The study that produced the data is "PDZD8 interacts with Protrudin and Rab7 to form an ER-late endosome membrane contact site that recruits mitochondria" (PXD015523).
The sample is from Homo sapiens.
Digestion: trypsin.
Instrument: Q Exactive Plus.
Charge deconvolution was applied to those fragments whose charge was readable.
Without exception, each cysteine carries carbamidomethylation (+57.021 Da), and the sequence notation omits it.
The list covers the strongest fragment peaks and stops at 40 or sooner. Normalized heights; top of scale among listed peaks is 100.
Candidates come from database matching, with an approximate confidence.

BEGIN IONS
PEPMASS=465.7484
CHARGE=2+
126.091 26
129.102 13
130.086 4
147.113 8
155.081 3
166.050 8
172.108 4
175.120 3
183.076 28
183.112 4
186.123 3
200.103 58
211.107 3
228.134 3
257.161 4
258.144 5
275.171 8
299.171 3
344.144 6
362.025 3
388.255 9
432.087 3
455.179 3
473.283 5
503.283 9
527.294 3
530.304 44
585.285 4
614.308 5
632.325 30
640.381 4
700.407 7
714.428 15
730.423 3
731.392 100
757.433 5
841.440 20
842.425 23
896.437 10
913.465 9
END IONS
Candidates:
#1 AQVEDLQK: 99%
Modifications: none
Calculated mass: 929.4818 Da
Share of listed intensity explained: 67%
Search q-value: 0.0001
From protein: Protein Hook homolog 2 (HOOK2, Q96ED9)
Species: Homo sapiens
Observed mass: 929.482 Da
Order not shown by the fragments: A1-Q2
Fragment annotation:
129.102 → y1-H2O
130.086 → y1-NH3
147.113 → y1
172.108 → a2
183.076 → b2-NH3
200.103 → b2
228.134 → internal-QV
257.161 → y2-H2O
258.144 → y2-NH3
275.171 → y2
299.171 → b3
344.144 → internal-VED
388.255 → y3
503.283 → y4
614.308 → y5-H2O
632.325 → y5
731.392 → y6
841.440 → y7-H2O
842.425 → y7-NH3